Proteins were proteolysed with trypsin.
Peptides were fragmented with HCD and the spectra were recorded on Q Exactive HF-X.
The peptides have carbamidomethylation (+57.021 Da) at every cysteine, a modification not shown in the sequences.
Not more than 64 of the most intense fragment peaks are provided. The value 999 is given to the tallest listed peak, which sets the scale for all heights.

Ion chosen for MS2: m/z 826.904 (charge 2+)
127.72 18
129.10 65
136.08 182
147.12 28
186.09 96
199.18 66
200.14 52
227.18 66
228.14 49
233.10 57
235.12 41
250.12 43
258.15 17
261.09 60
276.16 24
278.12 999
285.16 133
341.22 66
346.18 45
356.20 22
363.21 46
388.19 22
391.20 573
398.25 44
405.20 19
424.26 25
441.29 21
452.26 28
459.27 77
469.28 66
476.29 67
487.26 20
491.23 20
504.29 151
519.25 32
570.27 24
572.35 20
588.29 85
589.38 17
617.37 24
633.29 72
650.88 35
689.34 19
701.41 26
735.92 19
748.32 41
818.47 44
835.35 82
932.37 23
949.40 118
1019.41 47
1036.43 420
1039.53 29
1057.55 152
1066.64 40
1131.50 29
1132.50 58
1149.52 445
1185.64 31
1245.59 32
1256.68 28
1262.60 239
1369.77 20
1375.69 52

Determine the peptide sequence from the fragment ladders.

A precursor at m/z 826.904 with charge 2+ means a neutral mass of 1651.793 Da.

y-ion series, C-terminus onward, starting at 19.018 (water plus a proton):
y1 147.12: +128.10 = K
y2 276.16: +129.04 = E
y3 405.20: +129.04 = E
y4 519.25: +114.05 = N
y5 633.29: +114.04 = N
y6 748.32: +115.03 = D
y7 835.35: +87.03 = S
y8 949.40: +114.05 = N
y9 1036.43: +87.03 = S
y10 1149.52: +113.09 = L/I
y11 1262.60: +113.08 = L/I
y12 1375.69: +113.09 = L/I
Gap between the last y ion and the whole peptide (MH+): 277.11 = a gap that may be N + Y (this step gives no order)

From a start of one proton (1.007), the b ions read from the N-terminal end:
b2 278.12: +277.11 = a gap that may be N + Y (this step gives no order)
b3 391.20: +113.08 = L/I
b4 504.29: +113.09 = L/I
b5 617.37: +113.08 = L/I

What the steps support is {277.11}LLLSNSDNNEEK; they leave the rest open. L = Leu or Ile.

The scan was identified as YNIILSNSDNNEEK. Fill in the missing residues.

Gap 277.11 -> YN (277.106)
Peptide mass: 1651.769 Da (calculated).

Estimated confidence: near certain
Explained peaks: 129.10: y1-18, 136.08: immonium Y, 147.12: y1, 199.18: internal II-28, 200.14: internal NI-28, 227.18: internal II, 228.14: internal NI, 250.12: a2, 258.15: y2-18, 261.09: b2-17, 276.16: y2, 278.12: b2, 341.22: internal NII, 363.21: a3, 391.20: b3, 405.20: y3, 476.29: a4, 487.26: b4-17, 504.29: b4, 519.25: y4, 589.38: a5, 617.37: b5, 633.29: y5, 748.32: y6, 835.35: y7, 932.37: y8-17, 949.40: y8, 1019.41: y9-17, 1036.43: y9, 1131.50: y10-18, 1132.50: y10-17, 1149.52: y10, 1245.59: y11-17, 1262.60: y11, 1375.69: y12